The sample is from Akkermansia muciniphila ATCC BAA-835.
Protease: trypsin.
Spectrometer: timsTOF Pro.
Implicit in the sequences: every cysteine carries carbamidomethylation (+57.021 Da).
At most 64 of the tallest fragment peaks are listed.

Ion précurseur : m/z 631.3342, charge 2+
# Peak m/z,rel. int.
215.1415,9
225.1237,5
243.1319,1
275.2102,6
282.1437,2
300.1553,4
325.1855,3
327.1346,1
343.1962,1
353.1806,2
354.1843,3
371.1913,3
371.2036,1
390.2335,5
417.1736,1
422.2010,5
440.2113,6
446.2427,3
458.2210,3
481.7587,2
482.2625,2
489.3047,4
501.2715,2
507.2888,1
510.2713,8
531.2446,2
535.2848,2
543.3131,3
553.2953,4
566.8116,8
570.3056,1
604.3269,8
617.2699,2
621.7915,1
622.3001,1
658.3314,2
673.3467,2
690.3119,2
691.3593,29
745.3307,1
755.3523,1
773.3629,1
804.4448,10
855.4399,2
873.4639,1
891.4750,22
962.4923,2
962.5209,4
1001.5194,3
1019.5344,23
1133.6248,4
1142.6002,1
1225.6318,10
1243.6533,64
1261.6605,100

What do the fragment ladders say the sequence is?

A neutral mass of 1260.654 Da follows from the precursor at m/z 631.3342 with charge 2+.

y series | from C-terminus | start H2O + H+ (19.018):
y2 275.2102: +256.1924 = a gap consistent with K + K
y3 390.2335: +115.0233 = D
y4 489.3047: +99.0712 = V
y5 604.3269: +115.0222 = D
y6 691.3593: +87.0324 = S
y7 804.4448: +113.0855 = L/I
y8 891.4750: +87.0302 = S
y9 962.5209: +71.0459 = A
y10 1019.5344: +57.0135 = G
From the end of the y ladder to the whole peptide (MH+): 242.13 = a mass that would fit E + L/I, or K + N

b ladder (N-terminus first), start = proton (1.007):
b2 243.1319: +242.1246 = a mass that would fit E + L/I, or K + N
b3 300.1553: +57.0234 = G
b4 371.1913: +71.0360 = A
b5 458.2210: +87.0297 = S
b7 658.3314: +200.1104 = a mass that would fit L/I + S, or T + V
b8 773.3629: +115.0315 = D

Together the steps give {242.1246}GASLSDVD{256.1924}, with each open stretch written as its mass. L is written for L/I.

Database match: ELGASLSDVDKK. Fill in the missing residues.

242.1246 Da is EL, whose residues add up to 242.127.
256.1924 Da is KK, whose residues add up to 256.190.
Total: 1260.656 Da calculated, 1260.654 Da from the precursor.

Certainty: firm, 99%
Matched peaks: 215.1415 is a2, 225.1237 is b2-H2O, 243.1319 is b2, 275.2102 is y2, 282.1437 is b3-H2O, 300.1553 is b3, 343.1962 is a4, 353.1806 is b4-H2O, 371.1913 is b4, 390.2335 is y3, 440.2113 is b5-H2O, 446.2427 is y8^2, 458.2210 is b5, 481.7587 is y9^2, 489.3047 is y4, 501.2715 is y10-H2O^2, 510.2713 is y10^2, 553.2953 is b6-H2O, 566.8116 is y11^2, 604.3269 is y5, 658.3314 is b7, 673.3467 is y6-H2O, 691.3593 is y6, 755.3523 is b8-H2O, 773.3629 is b8, 804.4448 is y7, 873.4639 is y8-H2O, 891.4750 is y8, 962.5209 is y9, 1001.5194 is y10-H2O, 1019.5344 is y10, 1261.6605 is precursor